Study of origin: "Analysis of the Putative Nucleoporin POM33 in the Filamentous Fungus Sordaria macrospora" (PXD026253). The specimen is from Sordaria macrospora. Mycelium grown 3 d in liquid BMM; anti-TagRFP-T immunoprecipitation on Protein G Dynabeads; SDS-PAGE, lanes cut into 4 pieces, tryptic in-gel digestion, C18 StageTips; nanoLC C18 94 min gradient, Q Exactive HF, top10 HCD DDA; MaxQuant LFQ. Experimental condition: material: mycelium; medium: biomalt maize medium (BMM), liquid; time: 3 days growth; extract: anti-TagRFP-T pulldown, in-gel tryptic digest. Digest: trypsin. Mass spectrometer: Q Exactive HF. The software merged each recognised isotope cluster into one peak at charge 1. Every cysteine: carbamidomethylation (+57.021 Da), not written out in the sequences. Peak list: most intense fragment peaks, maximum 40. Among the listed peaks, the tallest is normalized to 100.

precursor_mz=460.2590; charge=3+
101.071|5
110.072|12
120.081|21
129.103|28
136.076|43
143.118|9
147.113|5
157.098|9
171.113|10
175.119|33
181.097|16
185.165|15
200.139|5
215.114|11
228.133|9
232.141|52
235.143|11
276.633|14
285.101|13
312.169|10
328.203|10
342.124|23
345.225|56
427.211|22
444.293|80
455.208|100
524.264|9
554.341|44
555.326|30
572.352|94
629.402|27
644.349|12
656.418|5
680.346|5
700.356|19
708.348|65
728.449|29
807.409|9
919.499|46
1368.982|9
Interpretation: M[+15.9949]HGLPVGVQVIGR
Reliability: confident
Competing matches: none in contention
Mods: oxidation on M1; Mass error: +0.1 ppm; Intensity explained: 71%; From protein: amidase (SMACR_01628, A0A8S8ZWM5); Position in protein: 525-537; Taxon: Sordaria macrospora; Observed mass: 1377.755 Da
Annotated peaks: imm. Q at 101.071, imm. H at 110.072, internal VG-CO at 129.103, internal GL-CO at 143.118, internal VG at 157.098, internal GL at 171.113, y1 at 175.119, internal VQ-CO at 200.139, y2-NH3 at 215.114, internal VQ at 228.133, y2 at 232.141, b5(2+) at 276.633, b2 at 285.101, y3-NH3 at 328.203, b3 at 342.124, y3 at 345.225, a4 at 427.211, y4 at 444.293, b4 at 455.208, y5-NH3 at 555.326, y5 at 572.352, b7-CH4SO at 644.349, b7 at 708.348, y7 at 728.449